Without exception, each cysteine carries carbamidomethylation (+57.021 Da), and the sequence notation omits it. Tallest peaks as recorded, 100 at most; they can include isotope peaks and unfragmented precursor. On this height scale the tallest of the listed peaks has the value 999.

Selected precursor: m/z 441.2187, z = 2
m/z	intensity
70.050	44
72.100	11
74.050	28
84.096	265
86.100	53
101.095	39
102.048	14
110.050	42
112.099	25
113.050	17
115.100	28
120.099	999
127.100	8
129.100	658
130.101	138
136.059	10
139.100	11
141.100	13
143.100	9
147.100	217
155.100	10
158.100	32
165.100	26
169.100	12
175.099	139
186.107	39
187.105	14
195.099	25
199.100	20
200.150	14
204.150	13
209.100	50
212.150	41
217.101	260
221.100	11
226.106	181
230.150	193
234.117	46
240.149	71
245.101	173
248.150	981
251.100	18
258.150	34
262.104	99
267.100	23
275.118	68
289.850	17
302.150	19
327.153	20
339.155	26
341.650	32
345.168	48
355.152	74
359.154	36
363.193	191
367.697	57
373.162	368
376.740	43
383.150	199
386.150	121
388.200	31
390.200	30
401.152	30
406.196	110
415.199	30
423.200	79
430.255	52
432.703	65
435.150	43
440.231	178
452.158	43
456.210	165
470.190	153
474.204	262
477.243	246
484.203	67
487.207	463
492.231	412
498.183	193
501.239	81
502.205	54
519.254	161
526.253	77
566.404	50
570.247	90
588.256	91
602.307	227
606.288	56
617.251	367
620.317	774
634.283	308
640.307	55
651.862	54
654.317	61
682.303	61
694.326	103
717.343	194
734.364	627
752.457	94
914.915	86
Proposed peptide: FNKEDTK, 98%
Modifications: none; Molecular formula: C38H60N10O14; Calculated mass: 880.4290 Da; Error: -7.0 ppm; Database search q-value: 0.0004; Protein: Serpin B3 (SERPINB3, P29508)
Fragment ions:
y(2)-H2O: 230.150
y(5)-NH3^2+: 302.150
y(3): 363.193
p-NH3^2+: 432.703
y(4): 492.231
b(4)-H2O: 501.239
b(4): 519.254
y(5)-H2O: 602.307
a(5): 606.288
b(5)-NH3: 617.251
y(5): 620.317
b(5): 634.283
y(6)-NH3: 717.343
y(6): 734.364

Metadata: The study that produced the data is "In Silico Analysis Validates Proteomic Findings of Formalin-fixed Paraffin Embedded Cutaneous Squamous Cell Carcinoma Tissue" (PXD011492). Sample source (organism): Homo sapiens. Sample conditions: material: skin tissue, formalin-fixed paraffin-embedded, laser-capture microdissected; clinical group: cutaneous squamous cell carcinoma tumor. The peptides result from digestion with trypsin. Analysis was carried out on LTQ Orbitrap.